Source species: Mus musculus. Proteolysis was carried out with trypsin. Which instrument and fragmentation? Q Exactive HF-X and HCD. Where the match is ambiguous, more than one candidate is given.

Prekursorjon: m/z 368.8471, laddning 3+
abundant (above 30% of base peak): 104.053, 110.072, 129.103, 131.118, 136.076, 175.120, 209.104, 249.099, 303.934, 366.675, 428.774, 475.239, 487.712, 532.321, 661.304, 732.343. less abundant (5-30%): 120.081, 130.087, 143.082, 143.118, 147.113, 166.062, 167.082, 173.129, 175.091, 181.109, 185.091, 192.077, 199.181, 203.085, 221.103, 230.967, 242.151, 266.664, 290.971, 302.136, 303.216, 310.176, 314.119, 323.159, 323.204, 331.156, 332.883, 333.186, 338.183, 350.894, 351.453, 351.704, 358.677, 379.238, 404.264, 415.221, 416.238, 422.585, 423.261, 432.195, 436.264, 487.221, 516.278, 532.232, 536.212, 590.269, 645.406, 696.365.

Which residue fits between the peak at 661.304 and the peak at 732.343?
The gap is 71.039, which matches alanine (A), residue mass 71.037.

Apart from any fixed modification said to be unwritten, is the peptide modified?
The answer is no.

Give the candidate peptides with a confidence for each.
LQMAADHYR
ID confidence: very strong, 99%

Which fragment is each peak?
m/z 104.053: M immonium
m/z 110.072: H immonium
m/z 136.076: Y immonium
m/z 175.120: y1
m/z 242.151: b2
m/z 331.156: y5 2+
m/z 338.183: y2
m/z 366.675: y6 2+
m/z 432.195: y7 2+
m/z 475.239: y3
m/z 487.221: y8-H2O 2+
m/z 487.712: y8-NH3 2+
m/z 590.269: y4
m/z 661.304: y5
m/z 732.343: y6

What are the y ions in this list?
y1, y2, y3, y4, y5, y6 and y7.